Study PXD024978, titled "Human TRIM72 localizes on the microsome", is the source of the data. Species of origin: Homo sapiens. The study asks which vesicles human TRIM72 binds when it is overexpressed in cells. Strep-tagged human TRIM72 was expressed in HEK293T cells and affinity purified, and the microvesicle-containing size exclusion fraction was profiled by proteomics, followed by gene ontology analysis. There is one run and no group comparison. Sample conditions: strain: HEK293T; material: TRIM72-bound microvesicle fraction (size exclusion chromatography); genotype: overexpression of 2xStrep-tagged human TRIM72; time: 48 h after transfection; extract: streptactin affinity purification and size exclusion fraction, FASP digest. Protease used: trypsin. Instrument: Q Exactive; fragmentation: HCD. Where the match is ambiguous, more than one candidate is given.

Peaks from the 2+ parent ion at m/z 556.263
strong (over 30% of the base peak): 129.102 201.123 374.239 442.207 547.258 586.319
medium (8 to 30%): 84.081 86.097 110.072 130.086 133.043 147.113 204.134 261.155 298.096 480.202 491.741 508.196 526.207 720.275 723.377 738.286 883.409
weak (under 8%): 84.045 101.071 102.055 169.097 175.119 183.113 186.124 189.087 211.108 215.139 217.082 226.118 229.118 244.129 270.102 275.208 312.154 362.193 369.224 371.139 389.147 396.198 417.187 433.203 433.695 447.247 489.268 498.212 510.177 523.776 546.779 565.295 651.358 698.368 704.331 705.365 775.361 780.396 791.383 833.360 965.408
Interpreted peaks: 84.05 is immonium E-H2O, 84.08 is immonium K-NH3, 86.10 is immonium L/I, 102.06 is a(1), 110.07 is immonium H, 129.10 is y(1)-H2O, 130.09 is y(1)-NH3, 133.04 is immonium C(cam), 147.11 is y(1), 186.12 is y(2)-H2O, 201.12 is a(2), 204.13 is y(2), 211.11 is b(2)-H2O, 229.12 is b(2), 244.13 is y(3)-NH3, 261.16 is y(3), 270.10 is C(cam)H-CO internal, 298.10 is C(cam)H internal, 362.19 is y(7)++, 371.14 is b(3)-H2O, 374.24 is y(4), 389.15 is b(3), 417.19 is b(7)-H2O++, 433.20 is y(8)-H2O++, 433.70 is y(8)-NH3++, 442.21 is y(8)++, 489.27 is y(5), 491.74 is y(9)++, 498.21 is a(4), 508.20 is b(4)-H2O, 510.18 is C(cam)HPD internal, 526.21 is b(4), 547.26 is precursor-H2O++, 586.32 is y(6), 705.37 is y(7)-H2O, 720.28 is b(6)-H2O, 723.38 is y(7), 738.29 is b(6), 833.36 is b(7)-H2O, 883.41 is y(8), 965.41 is b(9)
Best match: EVC(cam)HPDIGGK
Posterior probability: 99%
Modifications: carbamidomethylation on C3
Chemical formula: C46H74N14O16S
From protein: Anoctamin-6 (ANO6, Q4KMQ2)
Location: 335-344
Organism: Homo sapiens